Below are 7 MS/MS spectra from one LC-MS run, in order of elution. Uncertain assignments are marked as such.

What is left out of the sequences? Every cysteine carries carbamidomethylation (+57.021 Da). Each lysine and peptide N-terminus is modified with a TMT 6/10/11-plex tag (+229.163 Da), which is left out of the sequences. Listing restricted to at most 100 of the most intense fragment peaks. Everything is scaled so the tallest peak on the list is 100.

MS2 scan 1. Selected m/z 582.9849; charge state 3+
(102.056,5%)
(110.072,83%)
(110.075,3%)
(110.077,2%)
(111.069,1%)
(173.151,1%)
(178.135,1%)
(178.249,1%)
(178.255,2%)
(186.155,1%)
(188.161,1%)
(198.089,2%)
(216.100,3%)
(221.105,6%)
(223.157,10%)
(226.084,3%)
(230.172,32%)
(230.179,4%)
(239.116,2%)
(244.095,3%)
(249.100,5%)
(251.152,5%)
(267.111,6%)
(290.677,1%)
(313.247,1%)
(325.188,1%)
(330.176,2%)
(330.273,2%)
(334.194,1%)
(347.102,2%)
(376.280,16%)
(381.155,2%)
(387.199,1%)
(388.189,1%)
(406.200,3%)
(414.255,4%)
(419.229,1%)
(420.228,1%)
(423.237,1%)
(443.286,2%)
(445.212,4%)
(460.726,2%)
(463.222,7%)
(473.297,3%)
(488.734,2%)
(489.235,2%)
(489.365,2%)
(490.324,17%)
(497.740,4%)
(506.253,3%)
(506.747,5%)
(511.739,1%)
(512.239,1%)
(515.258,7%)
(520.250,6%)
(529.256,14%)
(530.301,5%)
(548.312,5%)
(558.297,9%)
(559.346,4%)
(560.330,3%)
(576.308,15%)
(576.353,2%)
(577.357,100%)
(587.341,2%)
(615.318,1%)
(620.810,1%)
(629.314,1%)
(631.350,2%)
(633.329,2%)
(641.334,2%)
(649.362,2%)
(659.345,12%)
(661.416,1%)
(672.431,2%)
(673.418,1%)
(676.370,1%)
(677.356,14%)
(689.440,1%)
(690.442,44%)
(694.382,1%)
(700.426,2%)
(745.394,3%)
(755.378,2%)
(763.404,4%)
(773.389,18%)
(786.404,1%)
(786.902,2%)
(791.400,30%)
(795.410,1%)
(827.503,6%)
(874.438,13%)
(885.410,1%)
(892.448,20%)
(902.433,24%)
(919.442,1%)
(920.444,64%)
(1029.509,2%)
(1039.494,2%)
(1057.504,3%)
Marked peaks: no ion series assigned
ID: not identified

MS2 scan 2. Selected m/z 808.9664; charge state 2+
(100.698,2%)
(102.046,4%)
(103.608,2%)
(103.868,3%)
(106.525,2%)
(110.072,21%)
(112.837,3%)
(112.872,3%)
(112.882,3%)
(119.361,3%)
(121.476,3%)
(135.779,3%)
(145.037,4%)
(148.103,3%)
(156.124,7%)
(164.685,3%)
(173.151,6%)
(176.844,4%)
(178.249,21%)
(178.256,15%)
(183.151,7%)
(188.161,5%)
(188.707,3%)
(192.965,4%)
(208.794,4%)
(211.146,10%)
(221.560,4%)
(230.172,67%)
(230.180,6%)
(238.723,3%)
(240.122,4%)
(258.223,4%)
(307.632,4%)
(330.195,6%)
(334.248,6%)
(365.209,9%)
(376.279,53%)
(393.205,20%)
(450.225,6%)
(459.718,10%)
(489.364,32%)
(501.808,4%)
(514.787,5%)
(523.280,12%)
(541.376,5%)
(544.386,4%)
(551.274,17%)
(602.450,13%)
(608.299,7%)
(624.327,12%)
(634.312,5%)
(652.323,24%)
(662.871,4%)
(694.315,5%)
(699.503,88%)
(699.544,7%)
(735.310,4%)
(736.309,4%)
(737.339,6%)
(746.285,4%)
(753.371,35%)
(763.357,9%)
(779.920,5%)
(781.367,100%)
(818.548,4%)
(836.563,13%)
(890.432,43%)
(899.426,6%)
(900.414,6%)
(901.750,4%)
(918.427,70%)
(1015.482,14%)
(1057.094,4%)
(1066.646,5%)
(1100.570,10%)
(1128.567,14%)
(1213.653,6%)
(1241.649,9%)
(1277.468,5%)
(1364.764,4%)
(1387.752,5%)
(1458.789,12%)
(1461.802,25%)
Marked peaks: y1 +K at 376.279; y2 +L at 489.364; y3 +L at 602.450; y4 +P at 699.503; y5 +H at 836.563; y7 +TE at 1066.646; b1 +M(+31.99) at 393.205; b2 +G at 450.225; b3 +T at 551.274; b4 +T at 652.323; b5 +E at 781.367; b6 +H at 918.427; b6^2 at 459.718; b7 +P at 1015.482; b8 +L at 1128.567; b9 +L at 1241.649; b4-H2O at 634.312; b5-H2O at 763.357; b6-H2O at 900.414; a1 at 365.209; a3 at 523.280; a4 at 624.327; a5 at 753.371; a6 at 890.432; a8 at 1100.570; a9 at 1213.653; internal PL-CO at 183.151; internal PL at 211.146; H immonium at 110.072; cleaved tag at 230.172
ID: M(+31.99)GTTEHPLLK
Posterior probability: 90%
PTMs: dioxidation on M1
Precursor mass error: +10.7 ppm
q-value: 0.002
Protein match: [methyl-Co(III) glycine betaine-specific corrinoid protein]--tetrahydrofolate methyltransferase (mtgA, Q24SP6)
Taxon: Desulfitobacterium hafniense

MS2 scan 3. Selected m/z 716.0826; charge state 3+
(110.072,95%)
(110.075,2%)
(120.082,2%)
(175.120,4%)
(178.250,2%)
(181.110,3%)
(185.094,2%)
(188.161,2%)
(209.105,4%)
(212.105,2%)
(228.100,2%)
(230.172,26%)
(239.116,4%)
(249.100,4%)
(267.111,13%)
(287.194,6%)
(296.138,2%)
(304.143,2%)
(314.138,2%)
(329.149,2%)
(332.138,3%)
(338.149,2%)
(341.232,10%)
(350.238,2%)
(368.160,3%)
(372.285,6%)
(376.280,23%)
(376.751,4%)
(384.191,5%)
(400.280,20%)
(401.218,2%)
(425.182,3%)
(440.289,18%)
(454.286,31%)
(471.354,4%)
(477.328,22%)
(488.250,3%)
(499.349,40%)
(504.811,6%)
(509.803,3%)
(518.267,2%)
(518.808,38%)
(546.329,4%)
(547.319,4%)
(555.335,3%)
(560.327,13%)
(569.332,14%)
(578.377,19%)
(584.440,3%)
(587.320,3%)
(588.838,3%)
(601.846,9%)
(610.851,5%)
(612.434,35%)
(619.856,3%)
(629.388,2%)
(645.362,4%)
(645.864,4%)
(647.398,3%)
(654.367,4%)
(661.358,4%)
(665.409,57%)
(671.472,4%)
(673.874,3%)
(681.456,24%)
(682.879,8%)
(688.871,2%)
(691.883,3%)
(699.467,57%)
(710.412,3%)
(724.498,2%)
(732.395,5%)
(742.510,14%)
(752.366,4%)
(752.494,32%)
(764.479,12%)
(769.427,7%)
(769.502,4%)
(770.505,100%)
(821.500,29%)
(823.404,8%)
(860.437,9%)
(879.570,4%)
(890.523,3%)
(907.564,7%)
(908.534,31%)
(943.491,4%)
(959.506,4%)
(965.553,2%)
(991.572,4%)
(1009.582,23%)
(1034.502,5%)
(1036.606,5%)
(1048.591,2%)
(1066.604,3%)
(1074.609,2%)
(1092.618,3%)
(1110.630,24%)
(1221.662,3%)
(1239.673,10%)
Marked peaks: y1 +K at 376.280; y2 +T at 477.328; y3 +T at 578.377; y4 +S at 665.409; y5 +V at 764.479; y6 +G at 821.500; y7 +S at 908.534; y8 +T at 1009.582; y9 +T at 1110.630; y10 +E at 1239.673; y11^2 +H at 688.871; b1 +G at 287.194; b2 +I at 400.280; b3 +V at 499.349; b4 +I at 612.434; b5 +S at 699.467; b6 +A at 770.505; b7 +H at 907.564; b7^2 at 454.286; b8 +E at 1036.606; b8^2 at 518.808; b9^2 +T at 569.332; b10^2 +T at 619.856; b12^2 +SG at 691.883; y4-H2O at 647.398; y7-H2O at 890.523; y8-H2O at 991.572; y9-H2O at 1092.618; y10-H2O at 1221.662; b5-H2O at 681.456; b6-H2O at 752.494; b8-H2O^2 at 509.803; b9-H2O^2 at 560.327; b10-H2O^2 at 610.851; b11-H2O^2 at 654.367; b12-H2O^2 at 682.879; a2 at 372.285; a3 at 471.354; a4 at 584.440; a5 at 671.472; a6 at 742.510; a7 at 879.570; precursor-NH3^3 at 710.412; internal AH-CO at 181.110; internal AH at 209.105; internal HE-CO at 239.116; internal HE-H2O at 249.100; internal HE at 267.111; internal SAH at 296.138; internal AHE at 338.149; internal HET at 368.160; internal SAHE at 425.182; H immonium at 110.072; cleaved tag at 230.172
ID: GIVISAHETTSGVSTTK
Posterior probability: 99%
PTMs: only the fixed ones
Precursor mass error: +9.9 ppm
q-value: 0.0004
Protein match: Putative cell wall binding repeat 2-containing protein (Dhaf_4483, B8FWI6)
Taxon: Desulfitobacterium hafniense
Peptide ends: one end was not made by the enzyme

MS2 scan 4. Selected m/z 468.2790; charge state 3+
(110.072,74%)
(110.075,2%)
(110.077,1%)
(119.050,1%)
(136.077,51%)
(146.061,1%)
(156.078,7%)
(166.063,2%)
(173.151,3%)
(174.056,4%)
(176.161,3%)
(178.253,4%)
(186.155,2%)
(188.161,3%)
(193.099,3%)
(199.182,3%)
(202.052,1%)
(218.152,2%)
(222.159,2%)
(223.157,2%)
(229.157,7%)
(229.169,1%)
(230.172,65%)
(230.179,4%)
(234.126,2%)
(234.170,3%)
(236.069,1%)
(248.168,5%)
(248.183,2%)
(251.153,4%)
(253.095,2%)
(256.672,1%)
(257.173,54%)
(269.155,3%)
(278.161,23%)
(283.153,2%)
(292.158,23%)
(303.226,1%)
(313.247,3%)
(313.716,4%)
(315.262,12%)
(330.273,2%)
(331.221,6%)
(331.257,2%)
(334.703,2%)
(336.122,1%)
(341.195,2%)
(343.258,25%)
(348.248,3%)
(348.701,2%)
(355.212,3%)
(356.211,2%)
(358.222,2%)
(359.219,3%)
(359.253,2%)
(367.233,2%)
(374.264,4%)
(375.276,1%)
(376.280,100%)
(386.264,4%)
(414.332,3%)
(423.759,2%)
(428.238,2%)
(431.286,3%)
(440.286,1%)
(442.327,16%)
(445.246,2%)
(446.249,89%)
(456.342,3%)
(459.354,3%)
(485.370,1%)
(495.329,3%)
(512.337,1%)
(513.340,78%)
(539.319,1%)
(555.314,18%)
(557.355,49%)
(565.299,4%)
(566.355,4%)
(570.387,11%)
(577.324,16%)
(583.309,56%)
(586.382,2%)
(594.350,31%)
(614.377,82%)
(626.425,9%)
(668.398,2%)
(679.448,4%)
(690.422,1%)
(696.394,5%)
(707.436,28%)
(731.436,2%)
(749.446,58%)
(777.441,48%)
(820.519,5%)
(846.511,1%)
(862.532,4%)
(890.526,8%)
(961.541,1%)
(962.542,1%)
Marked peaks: y1 +K at 376.280; y2 +W(+31.99) at 594.350; y3 +L at 707.436; y4 +L at 820.519; b1 +T at 331.221; b2 +D at 446.249; b3 +H at 583.309; b3^2 at 292.158; b4 +L at 696.394; b4^2 at 348.701; y1-NH3 at 359.253; y2-NH3 at 577.324; b2-H2O at 428.238; b3-H2O at 565.299; b3-H2O^2 at 283.153; a1 at 303.226; a3 at 555.314; a4 at 668.398; internal LLW(+31.99) at 445.246; H immonium at 110.072; cleaved tag at 230.172
ID: TDHLLW(+31.99)K
Posterior probability: 90%
PTMs: dioxidation on W6
Precursor mass error: +9.2 ppm
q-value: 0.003
Protein match: Methyl-accepting chemotaxis sensory transducer (Dhaf_4430, B8FVN3)
Taxon: Desulfitobacterium hafniense

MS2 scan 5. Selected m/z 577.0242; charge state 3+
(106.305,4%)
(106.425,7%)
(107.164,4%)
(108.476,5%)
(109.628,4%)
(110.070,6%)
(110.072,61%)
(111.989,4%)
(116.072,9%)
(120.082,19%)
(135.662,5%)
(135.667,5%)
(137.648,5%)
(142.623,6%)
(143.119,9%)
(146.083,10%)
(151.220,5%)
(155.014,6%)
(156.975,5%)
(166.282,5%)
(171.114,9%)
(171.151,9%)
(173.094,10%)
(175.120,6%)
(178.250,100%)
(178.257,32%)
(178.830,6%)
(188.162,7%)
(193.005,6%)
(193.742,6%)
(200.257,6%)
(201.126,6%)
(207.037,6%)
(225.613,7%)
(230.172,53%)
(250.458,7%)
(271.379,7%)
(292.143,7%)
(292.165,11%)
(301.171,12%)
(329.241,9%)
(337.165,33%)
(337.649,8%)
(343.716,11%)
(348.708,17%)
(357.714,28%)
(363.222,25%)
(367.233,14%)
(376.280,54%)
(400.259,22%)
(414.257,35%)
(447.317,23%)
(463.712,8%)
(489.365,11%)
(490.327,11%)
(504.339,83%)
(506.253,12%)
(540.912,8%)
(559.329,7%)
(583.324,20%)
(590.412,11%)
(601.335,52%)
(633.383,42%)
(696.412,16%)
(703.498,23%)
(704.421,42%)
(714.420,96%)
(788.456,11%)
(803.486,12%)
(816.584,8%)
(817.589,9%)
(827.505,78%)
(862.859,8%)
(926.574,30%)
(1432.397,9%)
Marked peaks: y1 +K at 376.280; y2 +A at 447.317; y3 +G at 504.339; y4 +E at 633.383; y5 +A at 704.421; y6 +V at 803.486; b1 +H at 367.233; b3 +FS at 601.335; b3^2 at 301.171; b4 +I at 714.420; b4^2 at 357.714; b5 +I at 827.505; b5^2 at 414.257; b6 +V at 926.574; b3-H2O at 583.324; b3-H2O^2 at 292.165; b4-H2O at 696.412; b4-H2O^2 at 348.708; internal VA-CO at 143.119; internal VA at 171.114; internal SI at 201.126; H immonium at 110.072; F immonium at 120.082; cleaved tag at 230.172
ID: HFSIIVVAEGAK
Posterior probability: 99%
PTMs: only the fixed ones
Precursor mass error: +9.7 ppm
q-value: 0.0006
Protein match: ATP-dependent 6-phosphofructokinase (pfkA, B8FUE2)
Taxon: Desulfitobacterium hafniense

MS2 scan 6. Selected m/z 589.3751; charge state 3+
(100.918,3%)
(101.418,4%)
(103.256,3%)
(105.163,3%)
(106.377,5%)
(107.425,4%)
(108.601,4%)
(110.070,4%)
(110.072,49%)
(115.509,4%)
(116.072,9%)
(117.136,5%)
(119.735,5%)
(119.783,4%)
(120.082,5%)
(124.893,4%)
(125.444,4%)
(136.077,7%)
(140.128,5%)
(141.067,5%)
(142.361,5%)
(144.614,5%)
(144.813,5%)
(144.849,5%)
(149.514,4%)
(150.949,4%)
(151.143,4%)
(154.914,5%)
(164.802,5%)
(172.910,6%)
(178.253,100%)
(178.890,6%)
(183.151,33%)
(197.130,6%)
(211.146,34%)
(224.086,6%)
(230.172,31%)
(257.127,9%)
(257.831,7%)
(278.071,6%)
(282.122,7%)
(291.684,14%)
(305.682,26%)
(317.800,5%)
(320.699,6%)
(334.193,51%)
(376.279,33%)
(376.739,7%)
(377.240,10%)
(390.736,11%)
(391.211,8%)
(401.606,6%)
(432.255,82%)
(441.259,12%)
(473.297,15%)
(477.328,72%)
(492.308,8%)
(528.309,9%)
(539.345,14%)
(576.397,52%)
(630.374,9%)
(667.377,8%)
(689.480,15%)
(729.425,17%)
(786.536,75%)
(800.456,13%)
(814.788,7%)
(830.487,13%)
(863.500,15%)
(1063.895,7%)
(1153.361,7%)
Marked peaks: no ion series assigned
ID: unknown

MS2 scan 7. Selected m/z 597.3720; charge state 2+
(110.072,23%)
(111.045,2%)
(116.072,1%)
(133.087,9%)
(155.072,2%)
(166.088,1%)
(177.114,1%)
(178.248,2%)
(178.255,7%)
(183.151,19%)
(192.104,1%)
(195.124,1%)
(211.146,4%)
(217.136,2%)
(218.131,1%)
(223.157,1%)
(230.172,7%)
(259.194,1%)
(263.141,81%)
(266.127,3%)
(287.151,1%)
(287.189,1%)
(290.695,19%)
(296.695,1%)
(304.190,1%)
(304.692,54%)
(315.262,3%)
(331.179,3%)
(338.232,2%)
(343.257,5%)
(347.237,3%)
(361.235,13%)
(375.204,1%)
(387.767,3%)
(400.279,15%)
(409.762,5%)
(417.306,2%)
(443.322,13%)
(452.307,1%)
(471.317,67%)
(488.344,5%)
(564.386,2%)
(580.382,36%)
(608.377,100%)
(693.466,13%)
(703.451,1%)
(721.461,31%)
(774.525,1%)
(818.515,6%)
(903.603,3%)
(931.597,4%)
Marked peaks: y1 +F at 166.088; y2 +P at 263.141; b1 +I at 343.257; b2 +G at 400.279; b3 +A at 471.317; b4 +H at 608.377; b4^2 at 304.692; b5 +I at 721.461; b5^2 at 361.235; b6 +P at 818.515; b6^2 at 409.762; b7 +I at 931.597; b5-H2O at 703.451; a1 at 315.262; a3 at 443.322; a4 at 580.382; a5 at 693.466; a7 at 903.603; internal IP-CO at 183.151; internal IP at 211.146; internal GAH at 266.127; H immonium at 110.072; cleaved tag at 230.172
ID: IGAHIPIPF
Posterior probability: 99%
PTMs: only the fixed ones
Precursor mass error: +10.3 ppm
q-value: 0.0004
Protein match: Protein translocase subunit SecY (secY, B8G1Y6)
Taxon: Desulfitobacterium hafniense
Peptide ends: one end was not made by the enzyme

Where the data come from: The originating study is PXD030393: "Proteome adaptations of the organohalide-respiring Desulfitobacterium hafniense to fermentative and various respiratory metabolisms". Taxonomy: Desulfitobacterium hafniense DCB-2. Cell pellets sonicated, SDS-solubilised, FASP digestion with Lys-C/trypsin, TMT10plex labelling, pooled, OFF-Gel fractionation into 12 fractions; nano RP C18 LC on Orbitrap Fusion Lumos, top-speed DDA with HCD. Conditions of this sample: strain: DCB-2; material: cells; extract: OFF-Gel peptide fraction; fraction: 09. The protease here was trypsin. Peptides were fragmented with HCD and the spectra were recorded on Orbitrap Fusion Lumos.